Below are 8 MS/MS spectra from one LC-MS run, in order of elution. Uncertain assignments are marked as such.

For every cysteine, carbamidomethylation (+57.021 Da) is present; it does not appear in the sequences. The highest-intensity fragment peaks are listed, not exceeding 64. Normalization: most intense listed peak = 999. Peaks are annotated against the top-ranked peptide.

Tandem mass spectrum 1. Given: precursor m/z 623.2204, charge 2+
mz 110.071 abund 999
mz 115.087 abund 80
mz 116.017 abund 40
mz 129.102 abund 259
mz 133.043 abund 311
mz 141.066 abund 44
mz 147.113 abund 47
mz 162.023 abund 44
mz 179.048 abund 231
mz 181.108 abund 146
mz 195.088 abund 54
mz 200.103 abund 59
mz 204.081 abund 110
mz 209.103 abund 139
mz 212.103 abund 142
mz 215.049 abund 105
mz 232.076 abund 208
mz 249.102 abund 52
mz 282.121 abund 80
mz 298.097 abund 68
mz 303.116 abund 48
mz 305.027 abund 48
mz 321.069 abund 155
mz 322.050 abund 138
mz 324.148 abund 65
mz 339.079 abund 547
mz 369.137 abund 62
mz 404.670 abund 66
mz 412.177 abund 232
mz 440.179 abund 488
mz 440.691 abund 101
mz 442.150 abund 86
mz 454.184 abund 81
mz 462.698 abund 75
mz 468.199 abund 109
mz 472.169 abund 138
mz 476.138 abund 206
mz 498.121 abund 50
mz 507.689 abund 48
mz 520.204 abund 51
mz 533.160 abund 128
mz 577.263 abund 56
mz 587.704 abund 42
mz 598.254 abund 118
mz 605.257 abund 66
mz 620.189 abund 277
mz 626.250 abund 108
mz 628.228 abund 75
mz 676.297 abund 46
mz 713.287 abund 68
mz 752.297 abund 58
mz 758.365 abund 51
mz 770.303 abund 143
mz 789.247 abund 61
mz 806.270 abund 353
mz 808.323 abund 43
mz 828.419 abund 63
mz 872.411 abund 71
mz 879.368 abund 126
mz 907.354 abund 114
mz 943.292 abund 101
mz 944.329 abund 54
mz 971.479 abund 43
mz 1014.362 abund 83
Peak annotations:
m/z 179.048: y1 +C
m/z 339.079: y2 +C
m/z 476.138: y3 +H
m/z 533.160: y4 +G
m/z 620.189: y5 +S
m/z 806.270: y6 +W
m/z 472.169: y7(2+) +H
m/z 1014.362: y8 +A
m/z 507.689: y8(2+)
m/z 587.704: y9(2+) +C
m/z 232.076: b2 +AC
m/z 303.116: b3 +A
m/z 626.250: b5 +HW
m/z 713.287: b6 +S
m/z 770.303: b7 +G
m/z 907.354: b8 +H
m/z 454.184: b8(2+)
m/z 321.069: y2-H2O
m/z 752.297: b7-H2O
m/z 204.081: a2
m/z 598.254: a5
m/z 879.368: a8
m/z 181.108: AH-CO internal
m/z 195.088: GH internal
m/z 209.103: AH internal
m/z 282.121: SGH internal
m/z 298.097: HC internal
m/z 324.148: HW internal
m/z 442.150: SGHC internal
m/z 468.199: HWSG internal
m/z 110.071: imm(H)
m/z 133.043: imm(C(cam))
Sequence: ACAHWSGHCC
Posterior probability: 99%
Residues whose order the peaks leave open: none

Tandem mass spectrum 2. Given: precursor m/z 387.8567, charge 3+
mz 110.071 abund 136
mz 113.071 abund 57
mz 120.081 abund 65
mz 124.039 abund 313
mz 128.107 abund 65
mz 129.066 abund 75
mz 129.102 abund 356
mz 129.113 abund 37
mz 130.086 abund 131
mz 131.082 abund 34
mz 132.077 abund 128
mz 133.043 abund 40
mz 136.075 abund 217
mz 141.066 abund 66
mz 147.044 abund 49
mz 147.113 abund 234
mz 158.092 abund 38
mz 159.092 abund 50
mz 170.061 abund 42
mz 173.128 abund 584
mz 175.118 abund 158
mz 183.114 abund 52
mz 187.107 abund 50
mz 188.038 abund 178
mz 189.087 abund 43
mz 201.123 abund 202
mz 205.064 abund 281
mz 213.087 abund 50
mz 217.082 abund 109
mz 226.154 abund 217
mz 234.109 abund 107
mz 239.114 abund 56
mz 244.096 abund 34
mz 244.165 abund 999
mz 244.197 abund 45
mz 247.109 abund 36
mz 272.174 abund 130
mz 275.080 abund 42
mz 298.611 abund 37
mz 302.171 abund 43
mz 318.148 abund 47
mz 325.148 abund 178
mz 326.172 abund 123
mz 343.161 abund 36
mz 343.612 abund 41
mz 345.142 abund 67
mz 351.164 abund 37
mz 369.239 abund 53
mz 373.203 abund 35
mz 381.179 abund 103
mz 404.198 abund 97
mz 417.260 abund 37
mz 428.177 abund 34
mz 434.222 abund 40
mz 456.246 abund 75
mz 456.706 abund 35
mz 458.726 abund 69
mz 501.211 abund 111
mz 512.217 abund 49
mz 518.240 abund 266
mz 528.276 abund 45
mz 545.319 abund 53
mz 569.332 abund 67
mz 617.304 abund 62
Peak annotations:
m/z 147.113: y1 +K
m/z 244.165: y2 +P
m/z 404.198: y3 +C
m/z 518.240: y4 +N
m/z 617.304: y5 +V
m/z 201.123: b2 +TV
m/z 302.171: b3 +T
m/z 129.102: y1-H2O
m/z 130.086: y1-NH3
m/z 226.154: y2-H2O
m/z 501.211: y4-NH3
m/z 183.114: b2-H2O
m/z 173.128: a2
m/z 343.161: DQV internal
m/z 345.142: TDQ internal
m/z 133.043: imm(C(cam))
Sequence: TVTDQVNCPK
Posterior probability: 99%
Residues whose order the peaks leave open: T1-V2, D4-Q5

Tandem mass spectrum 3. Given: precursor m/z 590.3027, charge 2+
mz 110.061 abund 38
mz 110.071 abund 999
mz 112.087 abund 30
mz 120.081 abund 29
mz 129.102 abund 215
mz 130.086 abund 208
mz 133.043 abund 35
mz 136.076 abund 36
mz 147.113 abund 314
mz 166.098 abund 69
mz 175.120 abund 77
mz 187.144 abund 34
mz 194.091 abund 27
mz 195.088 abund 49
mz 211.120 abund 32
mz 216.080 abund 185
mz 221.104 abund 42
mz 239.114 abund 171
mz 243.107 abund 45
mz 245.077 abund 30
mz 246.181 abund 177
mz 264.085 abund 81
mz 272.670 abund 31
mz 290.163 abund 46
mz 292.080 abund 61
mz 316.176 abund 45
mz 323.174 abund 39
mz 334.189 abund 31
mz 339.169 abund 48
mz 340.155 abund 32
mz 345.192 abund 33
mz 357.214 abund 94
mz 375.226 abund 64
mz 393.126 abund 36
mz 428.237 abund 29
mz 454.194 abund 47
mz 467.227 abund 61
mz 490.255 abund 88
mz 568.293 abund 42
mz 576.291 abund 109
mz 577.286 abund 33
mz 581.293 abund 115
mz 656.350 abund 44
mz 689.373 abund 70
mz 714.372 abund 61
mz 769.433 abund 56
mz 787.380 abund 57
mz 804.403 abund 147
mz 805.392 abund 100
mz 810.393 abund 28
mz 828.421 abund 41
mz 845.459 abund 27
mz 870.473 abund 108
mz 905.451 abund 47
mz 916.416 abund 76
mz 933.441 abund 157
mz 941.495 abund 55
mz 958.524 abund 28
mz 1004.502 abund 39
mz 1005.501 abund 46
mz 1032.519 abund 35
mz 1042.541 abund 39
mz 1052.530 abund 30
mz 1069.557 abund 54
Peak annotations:
m/z 147.113: y1 +K
m/z 246.181: y2 +V
m/z 375.226: y3 +E
m/z 490.255: y4 +D
m/z 828.421: y7 +N[Ammonia-loss]QI
m/z 941.495: y8 +L
m/z 1042.541: y9 +T
m/z 239.114: b2 +HT
m/z 805.392: b7
m/z 129.102: y1-H2O
m/z 130.086: y1-NH3
m/z 357.214: y3-H2O
m/z 714.372: y6-NH3
m/z 810.393: y7-H2O
m/z 221.104: b2-H2O
m/z 334.189: b3-H2O
m/z 787.380: b7-H2O
m/z 916.416: b8-H2O
m/z 211.120: a2
m/z 581.293: precursor-H2O(2+)
m/z 245.077: DE internal
m/z 339.169: LN[Ammonia-loss]Q internal
m/z 454.194: N[Ammonia-loss]QID internal
m/z 110.071: imm(H)
Sequence: HTLN[Ammonia-loss]QIDEVK
Posterior probability: 40%
Not ruled out: HTLNQ[Ammonia-loss]IDEVK (35%)
Same sequence; the site is what is uncertain.

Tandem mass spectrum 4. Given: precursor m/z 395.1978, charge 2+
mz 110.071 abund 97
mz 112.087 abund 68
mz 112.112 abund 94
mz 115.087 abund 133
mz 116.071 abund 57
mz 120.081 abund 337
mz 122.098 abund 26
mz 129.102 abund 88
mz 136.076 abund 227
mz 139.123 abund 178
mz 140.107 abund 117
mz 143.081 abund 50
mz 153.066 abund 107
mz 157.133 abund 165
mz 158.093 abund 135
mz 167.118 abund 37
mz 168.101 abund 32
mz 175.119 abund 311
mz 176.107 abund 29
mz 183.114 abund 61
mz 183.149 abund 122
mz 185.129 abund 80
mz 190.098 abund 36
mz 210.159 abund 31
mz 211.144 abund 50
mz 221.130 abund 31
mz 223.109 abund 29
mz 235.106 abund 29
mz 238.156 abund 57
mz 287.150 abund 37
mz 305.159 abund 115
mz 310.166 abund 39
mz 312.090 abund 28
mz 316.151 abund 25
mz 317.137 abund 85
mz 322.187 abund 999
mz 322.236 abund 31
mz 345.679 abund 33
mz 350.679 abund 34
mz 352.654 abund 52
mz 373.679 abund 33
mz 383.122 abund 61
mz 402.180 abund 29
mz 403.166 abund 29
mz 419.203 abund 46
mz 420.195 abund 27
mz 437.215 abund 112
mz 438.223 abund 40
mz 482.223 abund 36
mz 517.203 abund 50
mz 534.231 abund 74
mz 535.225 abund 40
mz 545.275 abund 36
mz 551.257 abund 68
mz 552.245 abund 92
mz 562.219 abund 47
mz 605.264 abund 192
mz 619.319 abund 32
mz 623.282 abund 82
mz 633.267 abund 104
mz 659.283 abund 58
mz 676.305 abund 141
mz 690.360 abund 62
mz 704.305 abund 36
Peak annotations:
m/z 175.119: y1 +R
m/z 322.187: y2 +F
m/z 437.215: y3 +D
m/z 534.231: y4 +D[Dehydrated]
m/z 605.264: y5 +A
m/z 676.305: y6 +A
m/z 185.129: b2 +LA
m/z 158.093: y1-NH3
m/z 305.159: y2-NH3
m/z 419.203: y3-H2O
m/z 517.203: y4-NH3
m/z 659.283: y6-NH3
m/z 167.118: b2-H2O
m/z 238.156: b3-H2O
m/z 157.133: a2
m/z 115.087: AA-CO internal
m/z 143.081: AA internal
m/z 112.087: imm(R-NH3)
m/z 120.081: imm(F)
Sequence: LAAD[Dehydrated]DFR
Posterior probability: 50%
Not ruled out: LAADD[Dehydrated]FR (40%)
Same sequence; the site is what is uncertain.

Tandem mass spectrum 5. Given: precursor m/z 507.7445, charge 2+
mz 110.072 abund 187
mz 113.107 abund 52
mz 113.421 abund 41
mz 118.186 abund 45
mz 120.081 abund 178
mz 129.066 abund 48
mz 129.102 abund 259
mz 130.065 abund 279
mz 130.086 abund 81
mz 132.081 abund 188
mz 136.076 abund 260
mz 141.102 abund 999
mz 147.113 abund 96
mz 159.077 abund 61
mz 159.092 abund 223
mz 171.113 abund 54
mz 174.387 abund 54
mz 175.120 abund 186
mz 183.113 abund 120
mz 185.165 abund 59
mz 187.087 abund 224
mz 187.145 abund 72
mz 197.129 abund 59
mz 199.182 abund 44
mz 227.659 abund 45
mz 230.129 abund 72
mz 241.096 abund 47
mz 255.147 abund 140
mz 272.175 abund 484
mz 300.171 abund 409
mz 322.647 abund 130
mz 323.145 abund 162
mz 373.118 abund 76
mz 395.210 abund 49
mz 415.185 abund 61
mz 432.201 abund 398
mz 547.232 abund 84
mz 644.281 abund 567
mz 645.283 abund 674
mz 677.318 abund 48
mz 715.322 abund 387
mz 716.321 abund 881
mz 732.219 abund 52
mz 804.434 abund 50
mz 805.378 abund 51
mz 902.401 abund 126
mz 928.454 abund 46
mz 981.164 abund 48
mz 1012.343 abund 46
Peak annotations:
m/z 175.120: y1 +R
m/z 272.175: y2 +P
m/z 432.201: y3 +C
m/z 547.232: y4 +D
m/z 644.281: y5 +P
m/z 322.647: y5(2+)
m/z 715.322: y6 +A
m/z 300.171: b2 +LW
m/z 255.147: y2-NH3
m/z 373.118: PDC internal
m/z 159.092: imm(W)
Sequence: LWAPDCPR
Posterior probability: 99%
Residues whose order the peaks leave open: L1-W2

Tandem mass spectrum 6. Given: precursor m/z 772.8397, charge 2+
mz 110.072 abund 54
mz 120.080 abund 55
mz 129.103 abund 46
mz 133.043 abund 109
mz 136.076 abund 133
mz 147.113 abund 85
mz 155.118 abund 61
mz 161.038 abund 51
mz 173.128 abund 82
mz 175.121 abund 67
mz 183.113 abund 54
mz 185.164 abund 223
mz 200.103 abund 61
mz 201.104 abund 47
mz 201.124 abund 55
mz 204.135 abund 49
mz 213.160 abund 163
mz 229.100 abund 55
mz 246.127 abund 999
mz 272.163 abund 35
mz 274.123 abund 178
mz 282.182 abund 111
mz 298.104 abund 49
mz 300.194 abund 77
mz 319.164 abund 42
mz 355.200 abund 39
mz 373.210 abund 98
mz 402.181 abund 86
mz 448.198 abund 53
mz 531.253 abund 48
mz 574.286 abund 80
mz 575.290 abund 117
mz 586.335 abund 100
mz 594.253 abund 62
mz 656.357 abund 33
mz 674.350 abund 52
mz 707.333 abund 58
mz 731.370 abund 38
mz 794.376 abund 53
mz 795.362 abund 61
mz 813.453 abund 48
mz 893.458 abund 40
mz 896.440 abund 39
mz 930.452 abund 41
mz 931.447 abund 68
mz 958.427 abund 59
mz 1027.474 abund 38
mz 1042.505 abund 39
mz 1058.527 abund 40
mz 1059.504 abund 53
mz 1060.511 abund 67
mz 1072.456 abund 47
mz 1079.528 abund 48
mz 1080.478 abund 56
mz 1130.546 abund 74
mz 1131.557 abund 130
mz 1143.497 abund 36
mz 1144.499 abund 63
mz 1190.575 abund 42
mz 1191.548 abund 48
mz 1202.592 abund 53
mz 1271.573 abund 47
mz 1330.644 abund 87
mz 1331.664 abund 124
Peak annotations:
m/z 147.113: y1 +K
m/z 204.135: y2 +G
m/z 319.164: y3 +N[Deamidated]
m/z 448.198: y4 +E
m/z 795.362: y7 +SLM[Oxidation]
m/z 958.427: y8 +Y
m/z 1072.456: y9 +N
m/z 1143.497: y10 +A
m/z 1271.573: y11 +Q
m/z 274.123: b2 +CI
m/z 402.181: b3 +Q
m/z 129.103: y1-H2O
m/z 133.043: a1
m/z 246.127: a2
m/z 136.076: imm(Y)
Sequence: CIQANYSLM[Oxidation]EN[Deamidated]GK
Posterior probability: 85%
Residues whose order the peaks leave open: C1-I2, S7-M9

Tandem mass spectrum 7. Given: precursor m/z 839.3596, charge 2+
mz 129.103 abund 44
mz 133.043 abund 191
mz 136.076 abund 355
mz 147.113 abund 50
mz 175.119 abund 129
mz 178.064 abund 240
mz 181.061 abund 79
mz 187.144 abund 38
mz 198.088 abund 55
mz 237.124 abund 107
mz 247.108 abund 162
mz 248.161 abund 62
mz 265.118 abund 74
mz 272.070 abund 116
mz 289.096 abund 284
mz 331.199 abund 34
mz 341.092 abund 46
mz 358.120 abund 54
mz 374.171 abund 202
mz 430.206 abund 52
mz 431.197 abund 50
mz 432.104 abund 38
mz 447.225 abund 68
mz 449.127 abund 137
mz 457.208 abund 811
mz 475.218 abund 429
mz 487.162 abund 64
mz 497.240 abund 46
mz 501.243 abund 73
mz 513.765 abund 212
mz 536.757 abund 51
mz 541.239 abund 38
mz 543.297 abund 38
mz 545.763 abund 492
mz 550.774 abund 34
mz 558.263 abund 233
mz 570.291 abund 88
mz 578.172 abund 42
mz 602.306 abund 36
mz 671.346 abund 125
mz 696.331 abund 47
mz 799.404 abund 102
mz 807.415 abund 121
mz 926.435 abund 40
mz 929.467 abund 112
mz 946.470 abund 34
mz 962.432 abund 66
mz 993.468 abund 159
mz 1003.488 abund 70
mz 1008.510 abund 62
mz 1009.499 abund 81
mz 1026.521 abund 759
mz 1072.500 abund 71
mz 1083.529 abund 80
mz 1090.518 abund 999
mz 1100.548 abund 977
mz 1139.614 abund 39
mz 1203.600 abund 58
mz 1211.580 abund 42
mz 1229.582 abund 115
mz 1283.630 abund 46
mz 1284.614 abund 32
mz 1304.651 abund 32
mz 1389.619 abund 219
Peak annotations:
m/z 175.119: y1 +R
m/z 501.243: y4 +PNN[Deamidated]
m/z 558.263: y5 +G
m/z 671.346: y6 +L
m/z 799.404: y7 +Q
m/z 946.470: y8 +F
m/z 1003.488: y9 +G
m/z 1100.548: y10 +P
m/z 550.774: y10(2+)
m/z 1229.582: y11 +E
m/z 1389.619: y12 +C
m/z 289.096: b2 +CQ
m/z 449.127: b3 +C
m/z 578.172: b4 +E
m/z 541.239: y5-NH3
m/z 1083.529: y10-NH3
m/z 1211.580: y11-H2O
m/z 272.070: b2-NH3
m/z 432.104: b3-NH3
m/z 133.043: a1
m/z 430.206: PGFQ internal
Sequence: CQCEPGFQLGPNN[Deamidated]R
Posterior probability: 85%
Not ruled out: CQCEPGFQLGPN[Deamidated]NR (10%)
Same sequence; the site is what is uncertain.
Residues whose order the peaks leave open: C1-Q2, P11-N13

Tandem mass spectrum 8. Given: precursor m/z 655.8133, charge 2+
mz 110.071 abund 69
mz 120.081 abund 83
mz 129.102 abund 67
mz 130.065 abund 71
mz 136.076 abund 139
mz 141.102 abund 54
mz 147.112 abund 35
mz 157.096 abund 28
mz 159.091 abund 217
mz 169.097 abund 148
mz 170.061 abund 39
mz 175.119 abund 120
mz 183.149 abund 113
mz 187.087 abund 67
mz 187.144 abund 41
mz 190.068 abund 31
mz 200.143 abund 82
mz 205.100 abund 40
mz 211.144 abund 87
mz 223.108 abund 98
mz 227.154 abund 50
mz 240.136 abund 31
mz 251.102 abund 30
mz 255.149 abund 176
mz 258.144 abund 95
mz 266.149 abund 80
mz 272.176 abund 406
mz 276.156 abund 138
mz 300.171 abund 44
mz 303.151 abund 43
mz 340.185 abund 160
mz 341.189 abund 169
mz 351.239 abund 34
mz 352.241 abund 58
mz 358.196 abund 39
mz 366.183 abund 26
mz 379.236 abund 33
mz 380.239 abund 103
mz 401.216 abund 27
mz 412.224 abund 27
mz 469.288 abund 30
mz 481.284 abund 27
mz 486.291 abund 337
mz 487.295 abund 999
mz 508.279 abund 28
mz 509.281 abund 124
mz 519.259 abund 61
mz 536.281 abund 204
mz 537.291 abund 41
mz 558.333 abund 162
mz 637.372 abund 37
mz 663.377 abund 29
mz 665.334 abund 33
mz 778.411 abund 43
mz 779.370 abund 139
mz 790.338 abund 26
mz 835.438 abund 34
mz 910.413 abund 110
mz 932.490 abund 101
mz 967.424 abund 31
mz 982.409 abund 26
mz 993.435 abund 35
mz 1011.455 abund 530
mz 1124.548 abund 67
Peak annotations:
m/z 175.119: y1 +R
m/z 536.281: y4 +PYT
m/z 665.334: y5 +E
m/z 779.370: y6 +N
m/z 910.413: y7 +M
m/z 1011.455: y8 +T
m/z 1124.548: y9 +I
m/z 300.171: b2 +WI
m/z 401.216: b3 +T
m/z 519.259: y4-NH3
m/z 993.435: y8-H2O
m/z 272.176: a2
m/z 136.076: imm(Y)
m/z 159.091: imm(W)
Sequence: WITMNEPYTR
Posterior probability: 99%
Residues whose order the peaks leave open: P7-T9

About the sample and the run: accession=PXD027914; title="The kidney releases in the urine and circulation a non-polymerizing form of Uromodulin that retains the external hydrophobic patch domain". The sample analysed here came from Homo sapiens. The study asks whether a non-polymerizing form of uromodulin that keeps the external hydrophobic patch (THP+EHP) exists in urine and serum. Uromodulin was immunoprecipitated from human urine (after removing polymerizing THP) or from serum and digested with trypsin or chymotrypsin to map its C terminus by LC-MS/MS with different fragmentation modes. The sample: material: urine; method: Orbitrap Exploris 480, FAIMS 3 compensation voltages, 180 min gradient. Proteins were proteolysed with trypsin. The data were collected using HCD fragmentation.